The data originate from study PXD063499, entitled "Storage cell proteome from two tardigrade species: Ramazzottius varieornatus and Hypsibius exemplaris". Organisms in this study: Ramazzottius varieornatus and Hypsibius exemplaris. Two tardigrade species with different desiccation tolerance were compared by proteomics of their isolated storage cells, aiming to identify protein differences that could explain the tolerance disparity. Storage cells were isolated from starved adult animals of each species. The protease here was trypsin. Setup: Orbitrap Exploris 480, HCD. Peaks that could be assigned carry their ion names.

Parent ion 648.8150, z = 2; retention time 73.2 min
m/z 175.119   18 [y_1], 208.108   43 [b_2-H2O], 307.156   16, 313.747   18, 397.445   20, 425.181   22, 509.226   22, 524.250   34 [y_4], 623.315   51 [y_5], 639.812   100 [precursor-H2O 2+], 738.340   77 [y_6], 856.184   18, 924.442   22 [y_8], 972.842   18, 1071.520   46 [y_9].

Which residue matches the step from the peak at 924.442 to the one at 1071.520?
The distance between the peaks is 147.078, which fits the residue mass of phenylalanine (F), 147.068.

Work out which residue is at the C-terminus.
Arginine (R)

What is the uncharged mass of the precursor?
Computed: 1295.615 Da. Method: (m/z − 1.00728) × 2.

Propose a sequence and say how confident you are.
QPFSVDVGYER, 99%